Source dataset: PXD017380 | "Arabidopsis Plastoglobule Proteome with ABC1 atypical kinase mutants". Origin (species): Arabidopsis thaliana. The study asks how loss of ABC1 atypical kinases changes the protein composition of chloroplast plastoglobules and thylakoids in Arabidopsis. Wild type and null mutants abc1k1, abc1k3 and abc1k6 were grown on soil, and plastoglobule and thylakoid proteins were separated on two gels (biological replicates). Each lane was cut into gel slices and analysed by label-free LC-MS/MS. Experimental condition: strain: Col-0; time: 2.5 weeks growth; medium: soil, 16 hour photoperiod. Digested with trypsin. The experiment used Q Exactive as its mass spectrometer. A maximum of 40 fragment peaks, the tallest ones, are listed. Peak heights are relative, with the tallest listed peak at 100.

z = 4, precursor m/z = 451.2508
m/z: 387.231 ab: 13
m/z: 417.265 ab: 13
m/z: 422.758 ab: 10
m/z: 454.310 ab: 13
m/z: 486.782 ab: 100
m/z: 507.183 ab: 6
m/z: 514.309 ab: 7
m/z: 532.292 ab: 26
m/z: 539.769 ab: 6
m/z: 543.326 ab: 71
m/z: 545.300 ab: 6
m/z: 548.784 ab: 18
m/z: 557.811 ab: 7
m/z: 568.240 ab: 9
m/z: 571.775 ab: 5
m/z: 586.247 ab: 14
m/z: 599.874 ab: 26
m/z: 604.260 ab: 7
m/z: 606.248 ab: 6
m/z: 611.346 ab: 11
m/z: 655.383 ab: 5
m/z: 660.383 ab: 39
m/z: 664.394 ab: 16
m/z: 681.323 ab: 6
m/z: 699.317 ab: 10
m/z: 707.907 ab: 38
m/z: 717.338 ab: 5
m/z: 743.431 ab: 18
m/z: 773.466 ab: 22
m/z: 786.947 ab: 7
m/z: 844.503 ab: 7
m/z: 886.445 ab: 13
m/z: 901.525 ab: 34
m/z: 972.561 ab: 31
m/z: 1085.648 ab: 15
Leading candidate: GTASASEILAGALKDNKR
Certainty: confident
Formula: C75H132N24O27 | Calculated mass: 1800.9694 Da | Mass error: +2.6 ppm | Intensity explained: 82% | Bonds covered: 13 of 17 | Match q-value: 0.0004 | Neutral mass: 1800.974 Da
Peak assignments: {"486.78": "y9^2", "543.33": "y10^2", "660.38": "y5", "707.91": "y13^2", "901.53": "y8", "972.56": "y9", "532.29": "y4", "599.87": "y11^2", "773.47": "y6", "743.43": "y14^2", "664.39": "y12^2", "1085.65": "y10", "586.25": "b7-H2O", "387.23": "y6^2", "417.27": "y3", "422.76": "y7^2", "699.32": "b8-H2O", "844.50": "y7", "786.95": "y15^2", "604.26": "b7", "655.38": "y12-H2O^2", "717.34": "b8"}